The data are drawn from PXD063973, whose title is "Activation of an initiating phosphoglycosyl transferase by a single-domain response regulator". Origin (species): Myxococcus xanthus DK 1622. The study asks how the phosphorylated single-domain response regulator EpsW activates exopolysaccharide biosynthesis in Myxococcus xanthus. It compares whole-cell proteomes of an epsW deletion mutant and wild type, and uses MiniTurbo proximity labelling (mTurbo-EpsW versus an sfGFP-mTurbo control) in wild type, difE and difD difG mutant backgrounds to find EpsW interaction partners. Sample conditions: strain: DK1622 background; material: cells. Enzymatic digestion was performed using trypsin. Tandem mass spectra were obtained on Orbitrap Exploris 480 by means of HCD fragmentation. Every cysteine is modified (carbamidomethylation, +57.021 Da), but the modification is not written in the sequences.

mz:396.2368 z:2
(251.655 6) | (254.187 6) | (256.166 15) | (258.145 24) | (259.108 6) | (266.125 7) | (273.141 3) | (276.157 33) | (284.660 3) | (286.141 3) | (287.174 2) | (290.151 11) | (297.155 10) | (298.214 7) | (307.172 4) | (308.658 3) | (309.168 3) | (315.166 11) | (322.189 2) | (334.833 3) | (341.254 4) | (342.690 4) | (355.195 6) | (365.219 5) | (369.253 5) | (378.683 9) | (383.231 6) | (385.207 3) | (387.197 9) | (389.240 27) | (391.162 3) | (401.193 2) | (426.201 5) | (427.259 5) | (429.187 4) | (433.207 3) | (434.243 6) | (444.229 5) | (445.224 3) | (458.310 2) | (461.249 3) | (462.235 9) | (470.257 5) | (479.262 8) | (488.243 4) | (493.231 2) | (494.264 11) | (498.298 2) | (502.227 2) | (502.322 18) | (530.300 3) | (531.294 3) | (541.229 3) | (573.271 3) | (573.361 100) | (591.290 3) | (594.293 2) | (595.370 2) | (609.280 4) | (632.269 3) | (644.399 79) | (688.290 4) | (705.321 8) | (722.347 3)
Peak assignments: 256.166 is int(AAL); 258.145 is y2-H2O; 276.157 is y2; 290.151 is b3; 298.214 is int(ALI); 369.253 is int(AALI); 389.240 is y3; 427.259 is int(ALIE); 502.322 is y4; 573.361 is y5; 644.399 is y6
Assignment: FAALIEK
Assignment confidence: 99%
Could also be: none
Modified residues: none; Formula: C38H62N8O10; Precursor error: +0.2 ppm; Backbone bonds with an ion: 5 of 6; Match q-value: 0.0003; From protein: Carbamoyl phosphate synthase large chain (carB, Q1D6Y8); Position in protein: 678-684; Residues the ladder does not order: E6-K7